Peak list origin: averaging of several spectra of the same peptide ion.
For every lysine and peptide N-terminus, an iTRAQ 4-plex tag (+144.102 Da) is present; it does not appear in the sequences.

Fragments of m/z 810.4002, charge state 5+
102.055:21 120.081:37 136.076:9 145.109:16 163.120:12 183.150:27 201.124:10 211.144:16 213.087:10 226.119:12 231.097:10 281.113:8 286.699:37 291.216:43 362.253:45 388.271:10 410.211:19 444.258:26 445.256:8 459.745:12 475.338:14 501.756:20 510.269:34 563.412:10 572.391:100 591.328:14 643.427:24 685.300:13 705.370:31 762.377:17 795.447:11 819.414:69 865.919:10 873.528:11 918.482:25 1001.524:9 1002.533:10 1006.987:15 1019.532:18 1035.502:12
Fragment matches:
- 572.39: y4
- 819.41: b6
- 362.25: y2
- 291.22: y1
- 120.08: imm F
- 286.70: y4++
- 705.37: b5
- 183.15: internal PL-CO
- 444.26: b3
- 918.48: b7
- 643.43: y5
- 102.06: imm E
- 1019.53: b8
- 145.11: whole tag
- 211.14: internal PL
- 591.33: b4
- 475.34: y3
- 685.30: internal PLSEEE
- 231.10: internal ET
- 201.12: internal VT
- 213.09: internal ET-H2O
- 1002.53: b8-H2O M+1
- 1001.52: b8-H2O
- 445.26: b3 M+1
Assignment: VAEFNNVTPLSEEEVTSVKDM(ox)S(ph)PSAETEAPLAK, tentative, 50%; else VAEFNNVTPLSEEEVTSVKDM(ox)SPS(ph)AETEAPLAK, doubtful, 10%; else VAEFNNVTPLS(ph)EEEVTSVKDM(ox)SPSAETEAPLAK, doubtful, 10%; else VAEFNNVTPLSEEEVTS(ph)VKDM(ox)SPSAETEAPLAK, doubtful, 10%
Organism: Mus musculus

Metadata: Derived from Mus musculus. Ions fragmented via HCD.